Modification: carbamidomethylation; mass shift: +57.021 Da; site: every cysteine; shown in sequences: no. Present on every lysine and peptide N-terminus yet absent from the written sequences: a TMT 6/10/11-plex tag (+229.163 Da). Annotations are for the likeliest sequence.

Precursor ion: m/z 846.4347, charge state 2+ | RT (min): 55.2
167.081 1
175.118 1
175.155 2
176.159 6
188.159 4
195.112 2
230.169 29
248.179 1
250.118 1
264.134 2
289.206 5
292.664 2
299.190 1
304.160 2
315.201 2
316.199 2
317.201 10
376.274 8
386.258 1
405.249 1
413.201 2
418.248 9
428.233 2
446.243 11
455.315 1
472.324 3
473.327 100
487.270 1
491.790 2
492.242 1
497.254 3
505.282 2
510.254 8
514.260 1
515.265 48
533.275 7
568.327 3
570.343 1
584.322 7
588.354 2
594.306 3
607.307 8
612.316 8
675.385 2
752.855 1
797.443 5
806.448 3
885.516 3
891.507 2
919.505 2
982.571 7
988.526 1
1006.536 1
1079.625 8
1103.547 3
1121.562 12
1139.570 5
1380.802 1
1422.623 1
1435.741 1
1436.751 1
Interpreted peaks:
376.274  y1 +K
473.327  y2 +P
588.354  y3 +D
675.385  y4 +S
885.516  y6 +PL
982.571  y7 +P
491.790  y7++
1079.625  y8 +P
317.201  b1 +S
446.243  b2 +E
455.315  y2-H2O
570.343  y3-H2O
428.233  b2-H2O
515.265  b3-H3PO4
612.316  b4-H3PO4
919.505  b7-H3PO4
1006.536  b8-H3PO4
1121.562  b9-H3PO4
289.206  a1
418.248  a2
797.443  parent-H3PO4++
195.112  internal-PP
405.249  internal-PPPL
413.201  internal-PLSD
510.254  internal-PPLSD
607.307  internal-PPPLSD
230.169  whole tag
Candidates, best first:
1) SES[Phospho]PPPLSDPK (secure)
Monoisotopic mass: 1690.8585 Da
Precursor mass error: -2.1 ppm
Intensity explained: 79%
Bonds covered: 9 of 10
Protein: Bromodomain-containing protein 3 (BRD3, Q15059)
Position in protein: 261-271
Species: Homo sapiens

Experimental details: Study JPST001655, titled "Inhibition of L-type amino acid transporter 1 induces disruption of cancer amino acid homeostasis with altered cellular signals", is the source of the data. Sample from Homo sapiens. Sample conditions: material: biliary tract cancer cells; strain: KKU-055; time: 30 min; extract: Fe(III)-IMAC phosphopeptide enrichment. Enzyme used for proteolysis: trypsin. The data come from Q Exactive.